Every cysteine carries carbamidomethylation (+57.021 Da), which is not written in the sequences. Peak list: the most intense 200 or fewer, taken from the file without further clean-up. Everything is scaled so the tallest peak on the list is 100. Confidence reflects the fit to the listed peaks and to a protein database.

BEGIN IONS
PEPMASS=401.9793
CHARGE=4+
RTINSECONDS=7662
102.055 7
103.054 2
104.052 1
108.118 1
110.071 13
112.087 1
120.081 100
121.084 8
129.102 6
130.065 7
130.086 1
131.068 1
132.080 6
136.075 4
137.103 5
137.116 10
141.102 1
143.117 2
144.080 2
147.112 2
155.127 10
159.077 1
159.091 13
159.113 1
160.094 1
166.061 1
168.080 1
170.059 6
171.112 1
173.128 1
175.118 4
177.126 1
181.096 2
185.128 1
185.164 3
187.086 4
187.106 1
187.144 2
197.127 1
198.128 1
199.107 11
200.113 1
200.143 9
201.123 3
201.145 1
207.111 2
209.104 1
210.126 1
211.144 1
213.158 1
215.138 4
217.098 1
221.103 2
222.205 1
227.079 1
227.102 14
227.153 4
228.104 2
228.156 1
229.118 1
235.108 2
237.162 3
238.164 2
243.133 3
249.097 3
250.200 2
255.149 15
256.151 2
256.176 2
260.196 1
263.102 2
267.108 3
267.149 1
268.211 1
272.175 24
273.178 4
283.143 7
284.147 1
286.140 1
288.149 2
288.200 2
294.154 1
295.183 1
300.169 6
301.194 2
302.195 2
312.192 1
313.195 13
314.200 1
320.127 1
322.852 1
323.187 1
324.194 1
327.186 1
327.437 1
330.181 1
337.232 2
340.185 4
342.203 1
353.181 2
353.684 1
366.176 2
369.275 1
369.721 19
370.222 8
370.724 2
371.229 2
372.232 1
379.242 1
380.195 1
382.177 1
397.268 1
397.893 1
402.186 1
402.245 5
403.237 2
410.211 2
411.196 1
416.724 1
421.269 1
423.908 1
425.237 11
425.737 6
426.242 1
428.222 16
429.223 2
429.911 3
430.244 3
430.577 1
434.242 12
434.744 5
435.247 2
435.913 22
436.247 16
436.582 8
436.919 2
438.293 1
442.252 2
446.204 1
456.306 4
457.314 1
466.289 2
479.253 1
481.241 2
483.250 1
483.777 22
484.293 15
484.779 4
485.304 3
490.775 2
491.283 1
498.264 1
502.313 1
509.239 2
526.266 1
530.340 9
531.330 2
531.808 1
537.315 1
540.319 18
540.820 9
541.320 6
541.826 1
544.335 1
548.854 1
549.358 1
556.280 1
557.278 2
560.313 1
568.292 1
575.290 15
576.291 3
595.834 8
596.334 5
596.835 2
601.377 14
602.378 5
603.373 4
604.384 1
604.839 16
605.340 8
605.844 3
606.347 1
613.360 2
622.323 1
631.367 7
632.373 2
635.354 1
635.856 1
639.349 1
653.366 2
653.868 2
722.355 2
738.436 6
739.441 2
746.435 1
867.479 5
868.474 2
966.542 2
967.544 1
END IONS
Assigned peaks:
mz,ion
102.055,imm(E)
110.071,imm(H)
112.087,imm(R-NH3)
159.091,imm(W)
160.094,imm(W) iso1
175.118,y1
272.175,a2
273.178,a2 iso1
288.200,y2
300.169,b2
301.194,y5^2
322.852,y8^3
323.187,y8^3 iso1
327.186,y11^4
327.437,y11^4 iso1
340.185,internal LPE
342.203,internal ELV
366.176,internal VEH
369.721,y6^2
370.222,y6^2 iso1
370.724,y6^2 iso2
371.229,y6^2 iso3
425.237,y7-H2O^2
425.737,y7-H2O^2 iso1
426.242,y7-H2O^2 iso2
434.242,y7^2
434.744,y7^2 iso1
435.247,y7^2 iso2
435.913,y11^3
436.247,y11^3 iso1
436.582,y11^3 iso2
436.919,y11^3 iso3
483.777,y8^2
526.266,b4
530.340,y4
531.808,y9-NH3^2
540.319,y9^2
540.820,y9^2 iso1
541.320,y9^2 iso2
541.826,y9^2 iso3
568.292,internal PELVE
595.834,y10-H2O^2
596.334,y10-H2O^2 iso1
596.835,y10-H2O^2 iso2
601.377,y5
602.378,y5 iso1
604.839,y10^2
605.340,y10^2 iso1
605.844,y10^2 iso2
606.347,y10^2 iso3
639.349,b5
653.366,y11^2
653.868,y11^2 iso1
738.436,y6
739.441,y6 iso1
867.479,y7
966.542,y8
967.544,y8 iso1
Possible sequences:
1. WLPELVEHAKNLR [99%]
Modified residues: none
Molecular formula: C74H117N21O19
Theoretical neutral mass: 1603.8835 Da
Intensity explained: 43%

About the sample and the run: The sample was sourced from Homo sapiens. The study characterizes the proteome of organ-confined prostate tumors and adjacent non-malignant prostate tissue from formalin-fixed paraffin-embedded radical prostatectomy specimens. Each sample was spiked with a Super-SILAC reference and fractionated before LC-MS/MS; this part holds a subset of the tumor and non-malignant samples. Experimental condition: material: prostate tissue (FFPE radical prostatectomy); extract: whole cell protein extract, SAX fractionated; method: Super-SILAC spike-in reference, Q Exactive. The proteins had been digested by trypsin. Fragmentation by HCD.